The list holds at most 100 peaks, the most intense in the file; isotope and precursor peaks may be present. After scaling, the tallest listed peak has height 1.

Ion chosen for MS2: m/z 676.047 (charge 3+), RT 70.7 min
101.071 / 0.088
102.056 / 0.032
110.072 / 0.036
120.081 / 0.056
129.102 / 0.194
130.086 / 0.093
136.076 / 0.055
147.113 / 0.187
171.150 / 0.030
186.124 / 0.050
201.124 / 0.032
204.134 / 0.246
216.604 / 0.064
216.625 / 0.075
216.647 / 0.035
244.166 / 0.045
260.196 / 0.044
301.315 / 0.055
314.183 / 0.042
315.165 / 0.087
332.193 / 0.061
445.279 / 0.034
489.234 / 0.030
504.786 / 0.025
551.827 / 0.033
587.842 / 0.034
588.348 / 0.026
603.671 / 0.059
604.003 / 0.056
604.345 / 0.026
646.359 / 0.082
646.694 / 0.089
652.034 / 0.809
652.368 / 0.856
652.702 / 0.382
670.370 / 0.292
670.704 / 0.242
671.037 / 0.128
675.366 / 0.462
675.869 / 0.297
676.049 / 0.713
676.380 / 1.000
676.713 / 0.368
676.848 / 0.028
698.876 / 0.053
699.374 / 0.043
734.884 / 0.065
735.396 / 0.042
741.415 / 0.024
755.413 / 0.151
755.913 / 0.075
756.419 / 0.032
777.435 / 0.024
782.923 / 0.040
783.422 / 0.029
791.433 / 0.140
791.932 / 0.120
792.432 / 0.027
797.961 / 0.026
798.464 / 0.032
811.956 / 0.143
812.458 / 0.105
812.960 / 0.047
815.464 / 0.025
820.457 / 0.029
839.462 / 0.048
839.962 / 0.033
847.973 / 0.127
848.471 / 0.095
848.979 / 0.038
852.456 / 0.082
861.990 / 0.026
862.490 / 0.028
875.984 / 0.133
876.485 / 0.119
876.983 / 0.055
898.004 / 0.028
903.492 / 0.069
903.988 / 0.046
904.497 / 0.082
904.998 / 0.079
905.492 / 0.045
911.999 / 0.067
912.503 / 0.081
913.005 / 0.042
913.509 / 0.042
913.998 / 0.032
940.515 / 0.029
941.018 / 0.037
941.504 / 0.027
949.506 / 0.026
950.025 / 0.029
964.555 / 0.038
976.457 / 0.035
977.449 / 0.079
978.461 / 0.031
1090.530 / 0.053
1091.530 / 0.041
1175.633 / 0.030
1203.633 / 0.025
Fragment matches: y1 = 147.113 | y2 = 260.196 | b8 = 941.504 | b11^2 = 670.370 | b12^2 = 734.884 | b16^2 = 940.515 | y1-18 = 129.102 | y1-17 = 130.086 | a1 = 102.056 | a8 = 913.509 | precursor^3 = 676.049 | precursor^3 iso1 = 676.380 | precursor^3 iso2 = 676.713 | b16^2 iso1 = 941.018
Suggested sequence: ELVERNSLLERENALLK [fairly high, 90%]
Molecular formula: C87H152N26O29
Calculated mass: 2025.1219 Da
Intensity explained: 29%
From protein: TSC22 domain family protein 2 (Tsc22d2, E9Q7M2)
Location: 707-723
Taxon: Mus musculus
Neutral mass: 2025.119 Da

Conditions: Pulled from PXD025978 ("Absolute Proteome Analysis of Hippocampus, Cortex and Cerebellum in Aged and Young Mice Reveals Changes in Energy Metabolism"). Sampled organism(s): Mus musculus. The proteins underwent trypsin digestion. Precursors were fragmented using HCD; instrument: Q Exactive HF.